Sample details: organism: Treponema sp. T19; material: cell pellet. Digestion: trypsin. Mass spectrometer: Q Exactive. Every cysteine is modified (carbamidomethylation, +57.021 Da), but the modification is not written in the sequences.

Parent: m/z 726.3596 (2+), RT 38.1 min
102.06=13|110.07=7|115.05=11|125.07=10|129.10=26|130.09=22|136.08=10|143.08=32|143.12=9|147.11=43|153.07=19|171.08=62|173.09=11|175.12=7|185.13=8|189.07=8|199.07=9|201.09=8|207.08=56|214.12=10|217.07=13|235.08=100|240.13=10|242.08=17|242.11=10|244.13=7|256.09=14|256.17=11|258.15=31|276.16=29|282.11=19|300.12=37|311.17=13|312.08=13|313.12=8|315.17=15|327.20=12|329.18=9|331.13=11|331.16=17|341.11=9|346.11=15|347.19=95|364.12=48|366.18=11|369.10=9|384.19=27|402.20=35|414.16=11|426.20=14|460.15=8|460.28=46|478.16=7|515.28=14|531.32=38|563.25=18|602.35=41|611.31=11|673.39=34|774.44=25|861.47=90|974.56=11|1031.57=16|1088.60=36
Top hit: M(ox)SEGGISTAAAIAEK
Reliability: 0.99
Mods: oxidation on M1
Chemical formula: C59H102N16O24S
Calculated monoisotopic mass: 1450.6974 Da
Mass error: +5.0 ppm
Share of listed intensity explained: 77%
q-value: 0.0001
Source protein: Ion-translocating oxidoreductase complex subunit D (rnfD, A0AA87NS47)
Position in protein: 167-181
Measured neutral mass: 1450.705 Da
Order not fixed by the main ion series: M1-S2
Marked peaks: y1 147.11; y2 276.16; y3 347.19; y4 460.28; y5 531.32; y6 602.35; y7 673.39; y8 774.44; y9 861.47; y10 974.56; y11 1031.57; y12 1088.60; b2 235.08; b3 364.12; b5 478.16; y1-18 129.10; y1-17 130.09; y2-18 258.15; y3-18 329.18; b2-64 171.08; b2-18 217.07; b3-64 300.12; b3-18 346.11; b5-64 414.16; b5-18 460.15; a2 207.08; internal-GG 115.05; internal-AA 143.08; internal-TA 173.09; internal-AI 185.13; internal-AE 201.09; internal-AAA 214.12; internal-TAA 244.13; internal-AAI 256.17; internal-GGIS 315.17; internal-AAAI 327.20; internal-SEGG 331.13; internal-STAA 331.16; imm(E) 102.06